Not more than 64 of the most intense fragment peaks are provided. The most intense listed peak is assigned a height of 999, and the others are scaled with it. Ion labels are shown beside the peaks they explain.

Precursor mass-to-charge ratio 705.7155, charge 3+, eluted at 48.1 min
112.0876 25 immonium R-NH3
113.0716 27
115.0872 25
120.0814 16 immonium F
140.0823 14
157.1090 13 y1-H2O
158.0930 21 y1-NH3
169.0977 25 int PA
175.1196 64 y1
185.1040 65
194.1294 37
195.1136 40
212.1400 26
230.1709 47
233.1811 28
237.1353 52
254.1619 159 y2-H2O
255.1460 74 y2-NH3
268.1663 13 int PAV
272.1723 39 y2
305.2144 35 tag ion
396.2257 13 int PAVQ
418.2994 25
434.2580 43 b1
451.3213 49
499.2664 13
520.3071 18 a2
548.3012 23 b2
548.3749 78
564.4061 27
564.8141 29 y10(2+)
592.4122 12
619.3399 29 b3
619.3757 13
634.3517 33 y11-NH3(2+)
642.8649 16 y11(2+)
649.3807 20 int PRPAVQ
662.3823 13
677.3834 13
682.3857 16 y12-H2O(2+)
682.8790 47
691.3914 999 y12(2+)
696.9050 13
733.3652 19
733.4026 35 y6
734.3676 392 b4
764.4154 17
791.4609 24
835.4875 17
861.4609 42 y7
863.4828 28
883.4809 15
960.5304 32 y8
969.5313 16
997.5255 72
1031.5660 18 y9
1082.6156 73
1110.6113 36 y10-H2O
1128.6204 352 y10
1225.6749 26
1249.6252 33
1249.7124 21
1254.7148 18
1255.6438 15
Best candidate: (tmtpro)-ENADPRPAVQFSNLPR (99%)
Modified residues: a TMTpro tag on the N-terminus | Protein match: Protein DDI1 homolog 2 (Ddi2, A2ADY9) | Position in protein: 78-93 | Taxon: Mus musculus

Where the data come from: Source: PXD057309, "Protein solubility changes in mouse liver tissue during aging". Species sampled: Mus musculus. The sample: run type: fraction series; material: liver; fraction: 31. The peptides come from proteins digested with trypsin. Fragmentation by HCD; spectra measured on Orbitrap Exploris 480.